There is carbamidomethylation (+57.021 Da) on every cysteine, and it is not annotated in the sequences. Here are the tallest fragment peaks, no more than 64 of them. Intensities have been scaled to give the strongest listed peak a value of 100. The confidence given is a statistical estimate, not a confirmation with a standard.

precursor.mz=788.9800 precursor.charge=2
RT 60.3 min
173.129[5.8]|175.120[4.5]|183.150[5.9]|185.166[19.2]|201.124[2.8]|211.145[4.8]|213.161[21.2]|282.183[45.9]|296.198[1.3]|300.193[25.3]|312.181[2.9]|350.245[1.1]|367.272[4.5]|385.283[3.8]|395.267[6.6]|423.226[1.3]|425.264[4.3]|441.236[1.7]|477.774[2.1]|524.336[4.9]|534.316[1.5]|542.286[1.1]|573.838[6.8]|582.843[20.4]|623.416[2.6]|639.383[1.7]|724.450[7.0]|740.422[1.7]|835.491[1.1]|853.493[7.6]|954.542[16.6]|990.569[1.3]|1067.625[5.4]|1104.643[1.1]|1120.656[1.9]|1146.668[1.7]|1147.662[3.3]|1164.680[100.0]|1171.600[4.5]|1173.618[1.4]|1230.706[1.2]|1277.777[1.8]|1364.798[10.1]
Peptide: VISIPLTETVVLHR
Assignment confidence: very high, 99%
Modifications: none | Theoretical neutral mass: 1575.9348 Da | Precursor mass error: +6.7 ppm | Matched intensity: 84% | Backbone bonds with an ion: 9 of 13 | Precursor neutral mass: 1575.945 Da | Residues whose order the peaks leave open: V1-I2, T7-V10
Ions assigned: internal-IS-CO at 173.129 | y(1) at 175.120 | internal-IP-CO at 183.150 | a(2) at 185.166 | internal-IS at 201.124 | internal-IP at 211.145 | b(2) at 213.161 | b(3)-H2O at 282.183 | b(3) at 300.193 | y(2) at 312.181 | b(4)-H2O at 395.267 | y(3) at 425.264 | internal-PLTE at 441.236 | y(8)(2+) at 477.774 | y(4) at 524.336 | y(9)(2+) at 534.316 | internal-PLTET at 542.286 | y(10)-H2O(2+) at 573.838 | y(10)(2+) at 582.843 | b(6) at 623.416 | y(11)(2+) at 639.383 | b(8)-H2O at 835.491 | y(9) at 1067.625 | y(10)-H2O at 1146.668 | y(10)-NH3 at 1147.662 | y(10) at 1164.680 | y(12) at 1364.798

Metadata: This one is from Homo sapiens. MS2 fragmentation method: HCD.